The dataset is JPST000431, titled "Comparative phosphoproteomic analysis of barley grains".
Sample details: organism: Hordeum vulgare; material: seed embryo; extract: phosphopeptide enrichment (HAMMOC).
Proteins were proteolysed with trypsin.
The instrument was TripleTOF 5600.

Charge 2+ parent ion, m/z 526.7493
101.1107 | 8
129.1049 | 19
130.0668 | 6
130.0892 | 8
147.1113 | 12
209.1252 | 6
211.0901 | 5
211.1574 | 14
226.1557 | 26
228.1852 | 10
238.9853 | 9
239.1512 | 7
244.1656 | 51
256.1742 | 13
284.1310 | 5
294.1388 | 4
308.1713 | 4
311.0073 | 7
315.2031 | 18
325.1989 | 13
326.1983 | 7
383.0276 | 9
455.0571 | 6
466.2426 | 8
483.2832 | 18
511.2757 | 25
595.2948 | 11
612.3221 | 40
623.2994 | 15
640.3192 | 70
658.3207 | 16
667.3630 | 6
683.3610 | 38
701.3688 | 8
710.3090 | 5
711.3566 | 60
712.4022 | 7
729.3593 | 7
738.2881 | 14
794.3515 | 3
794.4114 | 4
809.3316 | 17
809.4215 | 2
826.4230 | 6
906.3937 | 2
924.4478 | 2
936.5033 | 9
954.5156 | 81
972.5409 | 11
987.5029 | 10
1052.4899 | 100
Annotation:
ion	m/z
y1	147.11
y2-H2O	226.16
a2	228.19
b2-NH3	239.15
y2	244.17
b2	256.17
y3	315.20
b3-H3PO4	325.20
b4-H3PO4	511.28
y5-H2O	612.32
b5-H3PO4	640.32
b6-H3PO4	711.36
b5	738.29
b6	809.33
b7	906.39
prec	1052.49
Likeliest peptide: RVS[Phospho]WEAPK (confidence 99%)
Modified residues: phosphorylation on S3 | Theoretical neutral mass: 1051.4852 Da | Precursor error: -1.1 ppm | Backbone bonds with an ion: 4 of 7 | Neutral mass: 1051.484 Da | Stretches of unproven order: R1-V2, S3-E5